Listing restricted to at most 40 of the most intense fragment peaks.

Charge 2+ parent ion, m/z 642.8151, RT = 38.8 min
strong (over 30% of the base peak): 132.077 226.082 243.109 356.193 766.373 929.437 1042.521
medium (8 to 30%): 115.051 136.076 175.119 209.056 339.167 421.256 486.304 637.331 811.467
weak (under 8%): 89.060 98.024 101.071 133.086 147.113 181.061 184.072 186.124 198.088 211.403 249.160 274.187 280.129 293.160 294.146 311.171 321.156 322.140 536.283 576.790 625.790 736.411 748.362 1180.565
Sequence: NQLYETDFVR [99%]
Monoisotopic mass: 1283.6146 Da | Precursor error: +0.8 ppm | Bond coverage: 8 of 9 | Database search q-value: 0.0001 | Protein's organism: Synechocystis sp. | Order taken from the database: N1-Q2
Matched peaks:
immonium Q 101.07
immonium Y 136.08
y1+ 175.12
b2-NH3+ 226.08
b2+ 243.11
y2+ 274.19
b3-NH3+ 339.17
b3+ 356.19
y3+ 421.26
y4+ 536.28
y9-H2O++ 576.79
y5+ 637.33
y6-H2O+ 748.36
y6+ 766.37
y7+ 929.44
y8+ 1042.52

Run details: The sample was sourced from Synechocystis sp. PCC 6803 substr. GT-I. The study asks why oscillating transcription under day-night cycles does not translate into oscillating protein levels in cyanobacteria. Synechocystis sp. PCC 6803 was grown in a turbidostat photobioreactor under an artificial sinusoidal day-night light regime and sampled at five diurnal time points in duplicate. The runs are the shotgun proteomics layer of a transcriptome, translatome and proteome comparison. The sample: strain: PCC 6803 substrain GT-I; material: cells; medium: BG-11; setting: turbidostat photobioreactor, artificial day-night light regime, 7% CO2. Protein cleavage by trypsin. The fragmentation method was HCD, and the measurements were made on Q Exactive HF.